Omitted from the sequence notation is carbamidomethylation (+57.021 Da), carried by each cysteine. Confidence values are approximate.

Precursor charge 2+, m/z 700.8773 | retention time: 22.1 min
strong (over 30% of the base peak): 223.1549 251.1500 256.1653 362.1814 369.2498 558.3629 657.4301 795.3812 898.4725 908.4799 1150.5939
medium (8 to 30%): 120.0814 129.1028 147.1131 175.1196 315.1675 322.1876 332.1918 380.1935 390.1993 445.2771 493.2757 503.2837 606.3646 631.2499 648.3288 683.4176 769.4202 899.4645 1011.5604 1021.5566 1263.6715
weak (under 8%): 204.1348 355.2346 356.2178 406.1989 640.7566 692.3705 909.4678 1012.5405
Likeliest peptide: HLEIIYEINQ[+0.9840]K
Estimated probability: 98%
Calculated mass: 1399.7347 Da; Explained intensity: 62%; Bonds covered: 9 of 10; From protein: Glycogen phosphorylase, liver form (PYGL, P06737); Taxon: Homo sapiens; Precursor neutral mass: 1399.740 Da; Order not fixed by the main ion series: N9-Q10
What each peak is: 129.10 is y1-H2O, 147.11 is y1, 223.15 is a2, 251.15 is b2, 356.22 is LEI internal, 362.18 is b3-H2O, 380.19 is b3, 390.20 is y3, 406.20 is IYE internal, 493.28 is b4, 503.28 is y4, 606.36 is b5, 692.37 is p-NH3^2+, 769.42 is b6, 795.38 is y6, 898.47 is b7, 908.48 is y7, 1011.56 is b8, 1021.56 is y8, 1150.59 is y9, 1263.67 is y10

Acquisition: The origin of the sample is Homo sapiens. HEK293 protein digest; peptides focused on 7 cm IPG strips (pH 3-10 linear or other gradients), strips cut into pieces, peptides eluted and analysed by LC-MS/MS on a Q Exactive. Experimental condition: run type: fraction series; strain: HEK293; material: cells; fraction: 11. Enzyme used for proteolysis: trypsin. Fragmentation type: HCD.